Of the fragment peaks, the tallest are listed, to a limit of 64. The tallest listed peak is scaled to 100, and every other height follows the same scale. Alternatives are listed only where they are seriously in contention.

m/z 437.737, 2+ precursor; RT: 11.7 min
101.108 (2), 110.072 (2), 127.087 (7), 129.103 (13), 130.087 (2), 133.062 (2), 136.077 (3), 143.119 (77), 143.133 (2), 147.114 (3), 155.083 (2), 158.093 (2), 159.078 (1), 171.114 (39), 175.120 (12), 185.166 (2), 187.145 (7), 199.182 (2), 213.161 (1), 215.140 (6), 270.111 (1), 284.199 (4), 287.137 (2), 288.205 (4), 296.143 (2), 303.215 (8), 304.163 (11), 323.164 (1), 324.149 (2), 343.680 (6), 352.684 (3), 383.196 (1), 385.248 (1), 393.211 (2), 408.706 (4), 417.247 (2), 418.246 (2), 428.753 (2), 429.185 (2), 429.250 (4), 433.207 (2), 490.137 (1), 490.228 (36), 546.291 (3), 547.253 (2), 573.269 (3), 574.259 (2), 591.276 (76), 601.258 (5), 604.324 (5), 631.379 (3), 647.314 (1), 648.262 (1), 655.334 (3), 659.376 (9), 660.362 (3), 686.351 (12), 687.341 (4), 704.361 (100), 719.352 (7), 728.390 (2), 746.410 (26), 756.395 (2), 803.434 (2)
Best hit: AVLTGEER
Match probability: 99%
Mods: none
Explained intensity: 74%
Bond coverage: 7 of 7
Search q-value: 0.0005
From protein: Cell division protein FtsA (ftsA, A0A4P6HZ80)
Measured neutral mass: 873.459 Da
Assigned peaks:
101.108 2 n/a
110.072 2 n/a
127.087 7 n/a
129.103 13 n/a
130.087 2 n/a
133.062 2 n/a
136.077 3 n/a
143.119 77 a2
143.133 2 n/a
147.114 3 n/a
155.083 2 n/a
158.093 2 y1-NH3
159.078 1 int(TG)
171.114 39 b2
175.120 12 y1
185.166 2 int(VL-CO)
187.145 7 int(LT-CO)
199.182 2 n/a
213.161 1 int(VL)
215.140 6 int(LT)
270.111 1 n/a
284.199 4 b3
287.137 2 y2-NH3
288.205 4 n/a
296.143 2 y5^2
303.215 8 n/a
304.163 11 y2
323.164 1 n/a
324.149 2 n/a
343.680 6 y6-H2O^2
352.684 3 y6^2
383.196 1 n/a
385.248 1 b4
393.211 2 y7-H2O^2
408.706 4 n/a
417.247 2 n/a
418.246 2 n/a
428.753 2 n/a
429.185 2 n/a
429.250 4 n/a
433.207 2 y3
490.137 1 n/a
490.228 36 y4
546.291 3 n/a
547.253 2 n/a
573.269 3 y5-H2O
574.259 2 n/a
591.276 76 y5
601.258 5 n/a
604.324 5 n/a
631.379 3 n/a
647.314 1 n/a
648.262 1 n/a
655.334 3 n/a
659.376 9 n/a
660.362 3 n/a
686.351 12 y6-H2O
687.341 4 y6-NH3
704.361 100 y6
719.352 7 n/a
728.390 2 n/a
746.410 26 n/a
756.395 2 n/a
803.434 2 y7
Apparently also in the isolation window: KSLEEIR, charge 2, m/z 437.76; its peaks: y2 (288.205), y3 (417.247), y4 (546.291), y5 (659.376), y6 (746.410)

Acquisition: Protease: trypsin. Fragment spectra were generated by HCD and measured on Orbitrap Exploris 480.